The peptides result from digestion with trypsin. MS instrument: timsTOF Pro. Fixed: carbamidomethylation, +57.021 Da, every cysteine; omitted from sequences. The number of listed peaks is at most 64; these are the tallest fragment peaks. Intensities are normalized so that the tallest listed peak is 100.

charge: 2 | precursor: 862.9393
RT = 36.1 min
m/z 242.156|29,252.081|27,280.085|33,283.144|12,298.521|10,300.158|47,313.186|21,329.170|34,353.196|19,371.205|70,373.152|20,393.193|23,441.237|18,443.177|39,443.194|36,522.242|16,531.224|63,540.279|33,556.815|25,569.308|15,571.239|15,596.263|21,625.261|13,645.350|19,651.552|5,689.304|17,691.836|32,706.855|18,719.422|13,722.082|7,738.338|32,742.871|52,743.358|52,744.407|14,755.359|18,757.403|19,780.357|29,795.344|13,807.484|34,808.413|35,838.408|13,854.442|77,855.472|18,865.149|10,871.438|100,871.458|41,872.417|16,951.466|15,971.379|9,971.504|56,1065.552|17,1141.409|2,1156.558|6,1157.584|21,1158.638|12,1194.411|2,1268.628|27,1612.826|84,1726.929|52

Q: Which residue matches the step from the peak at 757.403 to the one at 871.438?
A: With a residue mass of 114.043, asparagine (N) matches the gap of 114.035.

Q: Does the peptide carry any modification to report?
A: None to report.

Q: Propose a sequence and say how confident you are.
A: LQAQQDAVNIICHSK, probability 99%

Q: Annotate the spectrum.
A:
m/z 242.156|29 unknown,252.081|27 unknown,280.085|33 unknown,283.144|12 unknown,298.521|10 unknown,300.158|47 unknown,313.186|21 b3,329.170|34 unknown,353.196|19 y3-H2O,371.205|70 y3,373.152|20 unknown,393.193|23 unknown,441.237|18 b4,443.177|39 unknown,443.194|36 unknown,522.242|16 unknown,531.224|63 unknown,540.279|33 unknown,556.815|25 unknown,569.308|15 b5,571.239|15 unknown,596.263|21 unknown,625.261|13 unknown,645.350|19 unknown,651.552|5 unknown,689.304|17 unknown,691.836|32 unknown,706.855|18 y12++,719.422|13 unknown,722.082|7 unknown,738.338|32 b7-NH3,742.871|52 unknown,743.358|52 unknown,744.407|14 unknown,755.359|18 b7,757.403|19 y6,780.357|29 unknown,795.344|13 unknown,807.484|34 unknown,808.413|35 unknown,838.408|13 unknown,854.442|77 b8,855.472|18 unknown,865.149|10 unknown,871.438|100 y7,871.458|41 unknown,872.417|16 unknown,951.466|15 b9-NH3,971.379|9 unknown,971.504|56 unknown,1065.552|17 unknown,1141.409|2 unknown,1156.558|6 y10,1157.584|21 unknown,1158.638|12 unknown,1194.411|2 unknown,1268.628|27 unknown,1612.826|84 unknown,1726.929|52 unknown

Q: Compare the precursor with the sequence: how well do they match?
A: The calculated value is m/z 862.9411, and the resulting error is -2.0 ppm.

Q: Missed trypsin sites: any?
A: No site was missed.

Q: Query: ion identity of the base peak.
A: That peak, m/z 871.438, is y7: the last 7 residues (NIICHSK), charge 1+.

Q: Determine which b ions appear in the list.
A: b3, b4, b5, b7 and b8.